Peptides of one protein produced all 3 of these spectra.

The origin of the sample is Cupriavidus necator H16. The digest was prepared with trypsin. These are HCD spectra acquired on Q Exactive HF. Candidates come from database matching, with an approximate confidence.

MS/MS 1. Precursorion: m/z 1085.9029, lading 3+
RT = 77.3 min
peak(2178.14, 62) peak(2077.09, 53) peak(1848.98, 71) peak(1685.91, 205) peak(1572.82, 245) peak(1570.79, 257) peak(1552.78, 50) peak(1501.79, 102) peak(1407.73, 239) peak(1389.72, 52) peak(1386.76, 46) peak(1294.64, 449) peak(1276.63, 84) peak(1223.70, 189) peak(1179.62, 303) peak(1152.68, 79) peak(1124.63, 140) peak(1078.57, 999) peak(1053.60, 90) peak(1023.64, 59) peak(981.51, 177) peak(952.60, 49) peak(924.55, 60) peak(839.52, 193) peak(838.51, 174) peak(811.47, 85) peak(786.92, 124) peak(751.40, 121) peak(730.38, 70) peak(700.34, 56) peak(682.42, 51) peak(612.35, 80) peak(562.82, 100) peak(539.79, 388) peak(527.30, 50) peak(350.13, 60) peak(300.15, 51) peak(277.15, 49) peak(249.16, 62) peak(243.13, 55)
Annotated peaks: y5 = 700.34, y8 = 981.51, y9 = 1078.57, y9++ = 539.79, y10 = 1179.62, y11 = 1294.64, y12 = 1407.73, y13 = 1570.79, b6 = 682.42, b7 = 811.47, b8 = 924.55, b9 = 1053.60, b9++ = 527.30, b10 = 1124.63, b10++ = 562.82, b11 = 1223.70, b11++ = 612.35, b12 = 1386.76, b13 = 1501.79, b13++ = 751.40, b14 = 1572.82, b14++ = 786.92, b15 = 1685.91, b16 = 1848.98, b18 = 2077.09, b19 = 2178.14, y11-H2O = 1276.63, y12-H2O = 1389.72, y13-H2O = 1552.78, int LE = 243.13, int IY-CO = 249.16, int IY = 277.15, int DAL = 300.15, int YDA = 350.13
Candidate sequences: {"LRDALLELEAVYDAIYIDTPPALNFYTR": "high"}

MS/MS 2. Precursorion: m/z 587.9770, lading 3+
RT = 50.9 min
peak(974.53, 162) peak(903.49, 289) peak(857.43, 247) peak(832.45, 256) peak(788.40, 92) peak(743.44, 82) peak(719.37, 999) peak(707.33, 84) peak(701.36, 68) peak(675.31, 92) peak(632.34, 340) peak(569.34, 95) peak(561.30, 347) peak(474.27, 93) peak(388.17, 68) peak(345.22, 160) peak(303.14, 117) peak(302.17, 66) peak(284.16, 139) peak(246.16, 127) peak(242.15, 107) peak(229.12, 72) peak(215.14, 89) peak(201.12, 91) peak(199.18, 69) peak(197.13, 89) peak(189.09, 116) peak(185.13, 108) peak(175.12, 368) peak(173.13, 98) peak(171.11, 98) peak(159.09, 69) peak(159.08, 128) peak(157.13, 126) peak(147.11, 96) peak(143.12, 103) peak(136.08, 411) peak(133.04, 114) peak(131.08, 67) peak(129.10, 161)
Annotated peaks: y1 = 175.12, y3 = 345.22, y4 = 474.27, y5 = 561.30, y6 = 632.34, y7 = 719.37, y8 = 832.45, y9 = 903.49, y10 = 974.53, b2 = 189.09, b3 = 302.17, b6 = 675.31, b7 = 788.40, y7-H2O = 701.36, b3-H2O = 284.16, int SA-CO = 131.08, int GL-CO = 143.12, int LA-CO = 157.13, int SA = 159.08, int GL = 171.11, int IS-CO = 173.13, int LA = 185.13, int TI-H2O = 197.13, int IS = 201.12, int TI = 215.14, int C(+57.02)NL = 388.17, imm(C(cam)) = 133.04
Candidate sequences: {"STIVC(+57.02)NLAAISASEGLR": "high"}

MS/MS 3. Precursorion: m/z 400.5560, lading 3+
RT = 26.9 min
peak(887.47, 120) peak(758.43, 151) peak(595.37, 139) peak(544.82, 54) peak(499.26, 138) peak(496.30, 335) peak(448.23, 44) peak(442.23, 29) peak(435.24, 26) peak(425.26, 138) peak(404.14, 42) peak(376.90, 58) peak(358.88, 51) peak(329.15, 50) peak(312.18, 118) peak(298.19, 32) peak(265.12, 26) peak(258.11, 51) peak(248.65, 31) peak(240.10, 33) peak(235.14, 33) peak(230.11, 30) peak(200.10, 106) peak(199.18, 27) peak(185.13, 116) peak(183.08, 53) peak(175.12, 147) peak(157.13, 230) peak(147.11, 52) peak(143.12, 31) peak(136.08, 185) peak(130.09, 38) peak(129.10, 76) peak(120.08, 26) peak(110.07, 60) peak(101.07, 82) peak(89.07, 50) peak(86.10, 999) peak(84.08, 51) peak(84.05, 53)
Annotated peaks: y1 = 175.12, y2 = 312.18, y3 = 425.26, y4 = 496.30, y4++ = 248.65, y5 = 595.37, y5++ = 298.19, y6 = 758.43, y7 = 887.47, b2 = 185.13, b4 = 442.23, y7-H2O++ = 435.24, y8-H2O++ = 499.26, a2 = 157.13, int AQ = 200.10, int QE-CO = 230.11, int QE-H2O = 240.10, int QE = 258.11, int AQE = 329.15, imm(E-H2O) = 84.05, imm(L/I) = 86.10, imm(Q) = 101.07, imm(H) = 110.07, imm(Y) = 136.08
Candidate sequences: {"LAQEYVALHR": "high"}

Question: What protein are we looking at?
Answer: ATPase involved in chromosome partitioning (H16_B2032, Q0JZL0).

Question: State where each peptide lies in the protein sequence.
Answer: STIVCNLAAISASEGLR (15-31), LRDALLELEAVYDAIYIDTPPALNFYTR (113-140), LAQEYVALHR (242-251).

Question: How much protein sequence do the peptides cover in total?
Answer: They cover 22% of the protein, 55 of its 255 residues.